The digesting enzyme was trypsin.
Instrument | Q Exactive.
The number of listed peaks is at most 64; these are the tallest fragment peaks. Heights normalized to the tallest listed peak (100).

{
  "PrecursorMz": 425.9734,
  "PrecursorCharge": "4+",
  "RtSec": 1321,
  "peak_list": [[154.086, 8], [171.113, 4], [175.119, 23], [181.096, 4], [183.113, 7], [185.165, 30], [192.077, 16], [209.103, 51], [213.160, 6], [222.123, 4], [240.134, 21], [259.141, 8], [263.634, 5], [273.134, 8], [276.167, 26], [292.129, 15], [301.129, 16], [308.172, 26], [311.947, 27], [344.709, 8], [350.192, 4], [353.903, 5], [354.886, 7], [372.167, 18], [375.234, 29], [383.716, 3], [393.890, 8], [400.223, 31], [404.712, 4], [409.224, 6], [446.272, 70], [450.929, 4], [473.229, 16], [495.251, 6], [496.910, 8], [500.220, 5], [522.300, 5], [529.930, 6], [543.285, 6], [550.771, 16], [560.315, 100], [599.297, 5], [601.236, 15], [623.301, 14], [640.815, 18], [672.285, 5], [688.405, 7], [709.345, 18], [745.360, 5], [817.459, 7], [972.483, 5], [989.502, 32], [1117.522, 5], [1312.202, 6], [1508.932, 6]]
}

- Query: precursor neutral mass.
  Neutral mass = 4 × (m/z − 1.00728) = 1699.864 Da.

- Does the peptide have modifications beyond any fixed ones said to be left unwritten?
  Negative.

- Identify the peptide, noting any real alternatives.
  IVAHYQGDEKNAVTR 99%

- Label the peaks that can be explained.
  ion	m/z
VA internal	171.113
y1	175.119
a2	185.165
AH internal	209.103
b2	213.160
y2-NH3	259.141
HY-CO internal	273.134
y2	276.167
YQ internal	292.129
HY internal	301.129
VAH internal	308.172
y6 2+	344.709
AHY internal	372.167
y3	375.234
y7-H2O 2+	400.223
y4	446.272
y12 3+	473.229
y9 2+	495.251
y13 3+	496.910
y14 3+	529.930
y5-NH3	543.285
y10-NH3 2+	550.771
y5	560.315
y11 2+	640.815
y6	688.405
y12 2+	709.345
y7	817.459
y9-NH3	972.483
y9	989.502

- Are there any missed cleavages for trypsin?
  The enzyme failed to cut after K10, giving a count of 1.

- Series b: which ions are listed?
  b2.

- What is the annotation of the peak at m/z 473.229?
  The annotation at m/z 473.229 is y12 3+, which stands for the last 12 residues (HYQGDEKNAVTR), charge 3+.

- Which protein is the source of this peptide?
  Complement C4 (LOC106573398, A0ABM3EVL7), residues 202 to 216.